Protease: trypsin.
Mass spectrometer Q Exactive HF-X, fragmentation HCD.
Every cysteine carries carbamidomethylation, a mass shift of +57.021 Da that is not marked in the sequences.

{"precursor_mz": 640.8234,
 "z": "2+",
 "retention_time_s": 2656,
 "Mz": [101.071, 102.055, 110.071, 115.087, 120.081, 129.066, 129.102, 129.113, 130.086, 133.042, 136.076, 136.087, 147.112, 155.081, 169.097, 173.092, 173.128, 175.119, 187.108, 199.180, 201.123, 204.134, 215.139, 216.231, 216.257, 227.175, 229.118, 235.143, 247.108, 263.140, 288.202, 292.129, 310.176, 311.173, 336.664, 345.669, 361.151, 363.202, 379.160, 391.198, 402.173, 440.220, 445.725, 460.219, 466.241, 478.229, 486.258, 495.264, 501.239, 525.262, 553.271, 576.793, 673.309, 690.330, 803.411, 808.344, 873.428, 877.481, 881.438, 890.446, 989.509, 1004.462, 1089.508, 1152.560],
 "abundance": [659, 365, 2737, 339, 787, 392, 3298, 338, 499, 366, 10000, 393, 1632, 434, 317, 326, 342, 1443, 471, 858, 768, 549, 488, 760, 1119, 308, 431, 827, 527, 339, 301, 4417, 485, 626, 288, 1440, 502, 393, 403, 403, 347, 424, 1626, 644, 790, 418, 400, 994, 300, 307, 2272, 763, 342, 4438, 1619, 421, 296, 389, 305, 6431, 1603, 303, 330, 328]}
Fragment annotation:
- y1 +R, 175.119
- y4 +SGF, 466.241
- y5 +S, 553.271
- y6 +H, 690.330
- y6^2, 345.669
- y7 +I, 803.411
- y8 +S, 890.446
- y8^2, 445.725
- y9 +V, 989.509
- y9^2, 495.264
- y10^2 +Y, 576.793
- b2 +GA, 129.066
- b3 +Y, 292.129
- b4 +V, 391.198
- b5 +S, 478.229
- y6-17, 673.309
- y6-18^2, 336.664
- y8-17, 873.428
- y9-18^2, 486.258
- b5-18, 460.219
- a2, 101.071
- a4, 363.202
- internal VS-18, 169.097
- internal SI-28, 173.128
- internal VS, 187.108
- internal SI, 201.123
- internal YV-28, 235.143
- internal YV, 263.140
- internal SSGF, 379.160
- imm(H), 110.071
- imm(F), 120.081
- imm(R), 129.113
- imm(Y), 136.076
ID: GAYVSIHSSGFR
Probability: 99%
Mods: none | Molecular formula: C57H85N17O17 | Monoisotopic mass: 1279.6309 Da | Precursor mass error: +1.0 ppm | Explained intensity: 73% | Cleavages seen: 8 of 11 | Precursor neutral mass: 1279.632 Da